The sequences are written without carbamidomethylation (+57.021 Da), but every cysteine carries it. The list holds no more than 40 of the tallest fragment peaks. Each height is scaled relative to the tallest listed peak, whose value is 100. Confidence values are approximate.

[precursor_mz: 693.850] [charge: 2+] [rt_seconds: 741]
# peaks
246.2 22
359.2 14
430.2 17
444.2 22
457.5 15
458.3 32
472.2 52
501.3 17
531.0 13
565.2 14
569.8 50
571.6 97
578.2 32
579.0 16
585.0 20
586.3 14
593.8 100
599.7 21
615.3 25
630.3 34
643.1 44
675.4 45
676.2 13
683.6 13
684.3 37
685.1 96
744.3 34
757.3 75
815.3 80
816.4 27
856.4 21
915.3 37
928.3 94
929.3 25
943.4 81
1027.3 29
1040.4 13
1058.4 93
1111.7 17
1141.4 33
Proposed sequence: SLKDSVNGNPEAR (99%)
Mods: none; Chemical formula: C56H95N19O22; Calculated mass: 1385.6899 Da; Share of listed intensity explained: 54%; Bond coverage: 9 of 12; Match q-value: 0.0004; Measured neutral mass: 1385.685 Da
Matched peaks:
y2	246.2
b4	444.2
b9^2	458.3
y4	472.2
y11-18^2	585.0
y5	586.3
y11^2	593.8
b6	630.3
y6	643.1
precursor-18^2	685.1
b7	744.3
y7	757.3
y8	856.4
b9	915.3
y9	943.4
y10-18	1040.4
y10	1058.4
b11	1141.4

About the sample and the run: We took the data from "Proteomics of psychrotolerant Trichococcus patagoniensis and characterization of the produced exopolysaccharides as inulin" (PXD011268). Species: Trichococcus patagoniensis. The sample: strain: DSM 18806T; material: cells; treatment: growth at 30 °C; extract: French press lysate, in-gel tryptic digest; fraction: gel slice b. Protease used: trypsin. Fragmentation: CID; instrument: LTQ Orbitrap. MS2 resolution: low (0.5 m/z tolerance).